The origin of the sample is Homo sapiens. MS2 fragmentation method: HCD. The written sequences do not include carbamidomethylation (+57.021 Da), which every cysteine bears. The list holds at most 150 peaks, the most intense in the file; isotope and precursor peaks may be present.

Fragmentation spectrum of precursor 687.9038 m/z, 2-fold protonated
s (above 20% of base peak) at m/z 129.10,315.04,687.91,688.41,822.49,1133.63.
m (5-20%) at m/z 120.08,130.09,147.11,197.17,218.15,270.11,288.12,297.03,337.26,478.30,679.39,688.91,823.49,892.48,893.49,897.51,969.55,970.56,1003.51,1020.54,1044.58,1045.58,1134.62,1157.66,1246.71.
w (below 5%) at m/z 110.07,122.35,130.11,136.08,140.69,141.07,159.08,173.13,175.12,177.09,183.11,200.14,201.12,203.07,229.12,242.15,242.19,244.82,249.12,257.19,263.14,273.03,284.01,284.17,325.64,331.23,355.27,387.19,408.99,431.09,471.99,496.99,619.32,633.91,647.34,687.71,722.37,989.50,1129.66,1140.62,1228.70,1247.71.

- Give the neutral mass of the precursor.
  1373.793 Da, which is the difference m/z − 1.00728 multiplied by 2.

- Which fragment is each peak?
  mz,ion
147.11,y1 +K
218.15,y2 +A
331.23,y3 +I
478.30,y4 +F
722.37,y6 +ED
892.48,y8 +GL
1020.54,y9 +Q
1133.63,y10 +L
1246.71,y11 +L
242.19,b2 +KL
355.27,b3 +L
897.51,b8
1044.58,b9 +F
1157.66,b10 +I
1228.70,b11 +A
129.10,y1-H2O
130.09,y1-NH3
200.14,y2-H2O
201.12,y2-NH3
1003.51,y9-NH3
337.26,b3-H2O
1140.62,b10-NH3
1129.66,a10
679.39,precursor-NH3^2
687.91,precursor^2
120.08,immonium F
130.11,y1-H2O iso1
688.41,precursor^2 iso1
688.91,precursor^2 iso2
893.49,y8 iso1
1045.58,b9 iso1
1247.71,y11 iso1

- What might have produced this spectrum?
    KLLQGLEDFIAK (confidence 99%)

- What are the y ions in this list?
  y1, y2, y3, y4, y6, y8, y9, y10 and y11.

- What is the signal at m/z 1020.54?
  The signal at m/z 1020.54 corresponds to y9, namely the last 9 residues (QGLEDFIAK), charge 1+.

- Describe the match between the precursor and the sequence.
  The m/z should be 687.9032 in theory, so the error is +0.9 ppm.

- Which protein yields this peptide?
  Cytochrome P450 2A7 (CYP2A7, P20853), residues 239 to 250.